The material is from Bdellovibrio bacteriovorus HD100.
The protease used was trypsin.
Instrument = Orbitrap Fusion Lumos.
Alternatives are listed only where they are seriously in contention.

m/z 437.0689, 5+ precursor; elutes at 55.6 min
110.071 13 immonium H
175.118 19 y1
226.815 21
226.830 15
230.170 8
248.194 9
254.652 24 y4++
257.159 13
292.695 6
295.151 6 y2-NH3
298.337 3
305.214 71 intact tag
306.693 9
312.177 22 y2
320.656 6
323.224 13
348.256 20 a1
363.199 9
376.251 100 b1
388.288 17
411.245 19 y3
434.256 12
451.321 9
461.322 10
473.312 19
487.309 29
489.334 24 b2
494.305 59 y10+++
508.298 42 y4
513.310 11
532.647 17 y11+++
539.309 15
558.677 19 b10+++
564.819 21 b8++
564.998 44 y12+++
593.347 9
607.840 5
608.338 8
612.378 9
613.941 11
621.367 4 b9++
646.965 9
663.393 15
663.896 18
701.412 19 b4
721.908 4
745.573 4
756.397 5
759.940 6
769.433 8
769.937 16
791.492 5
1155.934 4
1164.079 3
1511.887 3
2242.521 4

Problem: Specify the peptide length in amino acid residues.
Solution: It has 14 residues.

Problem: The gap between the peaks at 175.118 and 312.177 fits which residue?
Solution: Between the peaks lies a gap of 137.059, matching histidine (H), for which the residue mass is 137.059.

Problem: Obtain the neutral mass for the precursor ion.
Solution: 2180.308 Da [(m/z − 1.00728) × 5].

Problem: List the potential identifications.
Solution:
* (+304.21)-ALPDVRDGLK(+304.21)PVHR 99%

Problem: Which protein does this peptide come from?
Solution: DNA gyrase subunit A (gyrA, Q6MRR7), residues 35 to 48.